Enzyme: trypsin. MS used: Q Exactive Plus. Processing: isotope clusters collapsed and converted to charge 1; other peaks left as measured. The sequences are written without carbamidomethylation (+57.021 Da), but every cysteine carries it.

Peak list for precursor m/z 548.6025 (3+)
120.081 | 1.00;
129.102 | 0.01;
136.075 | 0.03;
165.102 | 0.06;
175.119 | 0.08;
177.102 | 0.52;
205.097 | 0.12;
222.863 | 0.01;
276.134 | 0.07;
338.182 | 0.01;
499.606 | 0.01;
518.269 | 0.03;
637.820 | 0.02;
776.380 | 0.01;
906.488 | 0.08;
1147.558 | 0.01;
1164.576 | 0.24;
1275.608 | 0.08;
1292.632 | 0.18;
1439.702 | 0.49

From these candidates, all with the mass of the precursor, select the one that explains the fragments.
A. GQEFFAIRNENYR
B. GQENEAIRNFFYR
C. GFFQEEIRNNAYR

Best fit: C
How many b and y ions does each candidate match? 3 for A, 2 for B and 8 for C.

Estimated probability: 99%
Assigned peaks:
y1 175.119
y2 338.182
y7 906.488
y8²⁺ 518.269
y9 1164.576
y10 1292.632
y11 1439.702
b2 205.097
y6-NH3 776.380
y10-NH3 1275.608
y10-H2O²⁺ 637.820
a2 177.102
int. FQ 276.134
Imm-F 120.081
Imm-Y 136.075